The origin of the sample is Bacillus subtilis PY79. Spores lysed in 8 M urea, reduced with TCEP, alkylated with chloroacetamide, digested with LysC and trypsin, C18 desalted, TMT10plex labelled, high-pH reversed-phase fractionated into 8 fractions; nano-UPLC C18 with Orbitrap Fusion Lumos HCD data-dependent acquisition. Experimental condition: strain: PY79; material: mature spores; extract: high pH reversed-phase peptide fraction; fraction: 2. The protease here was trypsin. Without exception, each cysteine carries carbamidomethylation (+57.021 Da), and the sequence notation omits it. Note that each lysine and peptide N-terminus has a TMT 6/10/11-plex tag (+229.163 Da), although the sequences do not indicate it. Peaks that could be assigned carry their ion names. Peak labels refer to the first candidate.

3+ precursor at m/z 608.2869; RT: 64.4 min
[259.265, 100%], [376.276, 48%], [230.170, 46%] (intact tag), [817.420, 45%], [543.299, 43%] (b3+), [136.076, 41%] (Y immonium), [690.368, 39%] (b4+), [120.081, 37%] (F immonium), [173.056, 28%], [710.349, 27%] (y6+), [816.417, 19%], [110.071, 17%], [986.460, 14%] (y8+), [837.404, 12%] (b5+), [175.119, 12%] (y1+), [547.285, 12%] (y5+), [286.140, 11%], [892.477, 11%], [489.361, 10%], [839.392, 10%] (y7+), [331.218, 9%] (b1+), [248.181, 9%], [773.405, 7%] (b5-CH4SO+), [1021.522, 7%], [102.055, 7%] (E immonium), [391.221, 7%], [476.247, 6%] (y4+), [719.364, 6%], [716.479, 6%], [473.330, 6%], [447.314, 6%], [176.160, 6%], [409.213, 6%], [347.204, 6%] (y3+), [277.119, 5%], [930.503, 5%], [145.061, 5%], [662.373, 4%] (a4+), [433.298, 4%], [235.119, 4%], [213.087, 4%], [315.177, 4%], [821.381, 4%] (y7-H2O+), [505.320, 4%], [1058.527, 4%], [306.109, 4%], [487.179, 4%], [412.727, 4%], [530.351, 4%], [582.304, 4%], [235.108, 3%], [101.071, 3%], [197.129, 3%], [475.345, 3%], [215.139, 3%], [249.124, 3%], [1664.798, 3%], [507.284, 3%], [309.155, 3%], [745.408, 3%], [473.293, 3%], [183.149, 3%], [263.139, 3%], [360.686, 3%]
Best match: TPDFM[Oxidation]FEYAETAR (99%)
Mods: oxidation on M5 | Theoretical neutral mass: 1821.8446 Da | Error: -3.2 ppm | Intensity explained: 43% | Cleavages seen: 10 of 12 | Source protein: N5-carboxyaminoimidazole ribonucleotide mutase (purE, P12044) | Position in protein: 42-54 | Organism: Bacillus subtilis | Order taken from the database: P2-D3, T11-A12